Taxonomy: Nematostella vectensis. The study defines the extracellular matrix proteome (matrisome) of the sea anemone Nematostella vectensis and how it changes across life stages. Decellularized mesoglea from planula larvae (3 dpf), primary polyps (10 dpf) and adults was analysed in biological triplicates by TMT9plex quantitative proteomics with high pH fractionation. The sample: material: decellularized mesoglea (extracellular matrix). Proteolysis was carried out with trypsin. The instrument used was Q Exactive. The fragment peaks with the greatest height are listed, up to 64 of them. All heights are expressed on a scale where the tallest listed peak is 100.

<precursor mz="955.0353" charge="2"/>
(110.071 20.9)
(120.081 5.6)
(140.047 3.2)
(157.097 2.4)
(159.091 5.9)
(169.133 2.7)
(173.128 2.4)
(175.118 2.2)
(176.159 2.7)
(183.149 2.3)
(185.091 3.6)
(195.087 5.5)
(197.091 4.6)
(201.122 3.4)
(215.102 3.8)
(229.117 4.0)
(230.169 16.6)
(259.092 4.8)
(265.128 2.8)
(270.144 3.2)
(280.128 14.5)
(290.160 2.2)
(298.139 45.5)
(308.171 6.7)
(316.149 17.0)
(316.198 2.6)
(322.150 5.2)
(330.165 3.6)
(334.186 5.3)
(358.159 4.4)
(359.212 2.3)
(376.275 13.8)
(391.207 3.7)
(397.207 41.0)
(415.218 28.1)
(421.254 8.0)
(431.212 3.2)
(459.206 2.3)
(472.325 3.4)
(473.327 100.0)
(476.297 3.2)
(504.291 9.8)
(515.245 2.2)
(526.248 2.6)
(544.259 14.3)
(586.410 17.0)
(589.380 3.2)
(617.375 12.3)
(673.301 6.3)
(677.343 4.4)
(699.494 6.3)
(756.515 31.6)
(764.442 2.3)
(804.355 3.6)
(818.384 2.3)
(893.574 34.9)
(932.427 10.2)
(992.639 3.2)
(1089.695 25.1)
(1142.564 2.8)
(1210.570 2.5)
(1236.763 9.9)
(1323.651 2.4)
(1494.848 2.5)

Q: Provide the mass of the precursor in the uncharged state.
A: 1908.056 Da, i.e. (m/z − 1.00728) × 2.

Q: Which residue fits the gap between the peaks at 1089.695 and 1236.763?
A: The two peaks differ by 147.068; this matches phenylalanine (F), residue mass 147.068.

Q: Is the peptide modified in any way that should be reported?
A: Yes - acetylation on the N-terminus and a TMT 6/10/11-plex tag on K15.

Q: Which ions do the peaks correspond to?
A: 110.07 = immonium H, 120.08 = immonium F, 173.13 = int(TV-CO), 195.09 = int(HG), 197.09 = b2-H2O, 201.12 = int(TV), 215.10 = b2, 229.12 = int(VE), 230.17 = cleaved tag, 259.09 = int(EE), 298.14 = b3-H2O, 308.17 = int(HGL), 316.15 = b3, 330.17 = int(TVE), 334.19 = int(PVH), 358.16 = int(VEE), 376.28 = y1, 391.21 = int(PVHG), 397.21 = b4-H2O, 415.22 = b4, 421.25 = int(HGLL), 431.21 = int(TTVE), 459.21 = int(TVEE), 473.33 = y2, 504.29 = int(PVHGL), 526.25 = b5-H2O, 544.26 = b5, 586.41 = y3, 617.38 = int(PVHGLL), 673.30 = b6, 699.49 = y4, 756.52 = y5, 893.57 = y6, 992.64 = y7, 1089.70 = y8, 1210.57 = b11, 1236.76 = y9, 1323.65 = b12, 1494.85 = y11

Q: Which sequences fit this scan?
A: [+42.0106]-ATTVEEFPVHGLLPK[+229.1629]
Conf.: confident, 99%

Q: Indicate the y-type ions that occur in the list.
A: y1, y2, y3, y4, y5, y6, y7, y8, y9 and y11.

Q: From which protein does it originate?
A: Tripeptidyl-peptidase 2 (NEMVEDRAFT_v1g176183, A7T1C0), residues 2 to 16.